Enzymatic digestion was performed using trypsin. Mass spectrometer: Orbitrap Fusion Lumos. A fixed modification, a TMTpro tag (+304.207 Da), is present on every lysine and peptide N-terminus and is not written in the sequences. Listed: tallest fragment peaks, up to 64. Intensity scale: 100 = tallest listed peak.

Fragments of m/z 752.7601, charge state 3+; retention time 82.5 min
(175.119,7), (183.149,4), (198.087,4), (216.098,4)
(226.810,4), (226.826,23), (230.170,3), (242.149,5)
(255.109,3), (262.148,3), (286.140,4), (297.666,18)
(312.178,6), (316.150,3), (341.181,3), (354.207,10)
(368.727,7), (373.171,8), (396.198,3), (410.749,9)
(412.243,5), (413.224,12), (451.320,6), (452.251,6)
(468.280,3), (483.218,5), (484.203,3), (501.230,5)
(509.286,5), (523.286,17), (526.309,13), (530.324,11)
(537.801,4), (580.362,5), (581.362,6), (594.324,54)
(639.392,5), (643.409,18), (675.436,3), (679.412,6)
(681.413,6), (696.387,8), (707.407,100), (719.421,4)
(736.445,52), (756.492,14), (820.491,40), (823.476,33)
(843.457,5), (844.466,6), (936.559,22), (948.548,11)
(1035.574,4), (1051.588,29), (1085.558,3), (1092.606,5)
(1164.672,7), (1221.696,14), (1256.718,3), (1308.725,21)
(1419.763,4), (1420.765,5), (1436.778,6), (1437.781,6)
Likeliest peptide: M(ox)AALIQSGLDLSPIITHR (confidence 99%)
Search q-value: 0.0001
Observed mass: 2255.258 Da
Residues whose order the peaks leave open: none
Peak annotations: [(175.119, "y1"), (198.087, "int(QS-H2O)"), (216.098, "int(QS)"), (242.149, "int(IQ)"), (286.140, "int(GLD)"), (312.178, "y2"), (316.150, "int(DLS)"), (368.727, "y6++"), (373.171, "int(SGLD)"), (396.198, "y3-NH3"), (412.243, "y7++"), (413.224, "y3"), (452.251, "b1"), (509.286, "y4-NH3"), (523.286, "b2"), (526.309, "y4"), (530.324, "b3-CH4SO"), (594.324, "b3"), (639.392, "y5"), (643.409, "b4-CH4SO"), (679.412, "a4"), (707.407, "b4"), (719.421, "y6-NH3"), (736.445, "y6"), (756.492, "b5-CH4SO"), (820.491, "b5"), (823.476, "y7"), (936.559, "y8"), (948.548, "b6"), (1035.574, "b7"), (1051.588, "y9"), (1092.606, "b8"), (1164.672, "y10"), (1221.696, "y11"), (1256.718, "b10-CH4SO"), (1308.725, "y12"), (1419.763, "y13-NH3"), (1420.765, "y13-NH3 isotope"), (1436.778, "y13"), (1437.781, "y13 isotope")]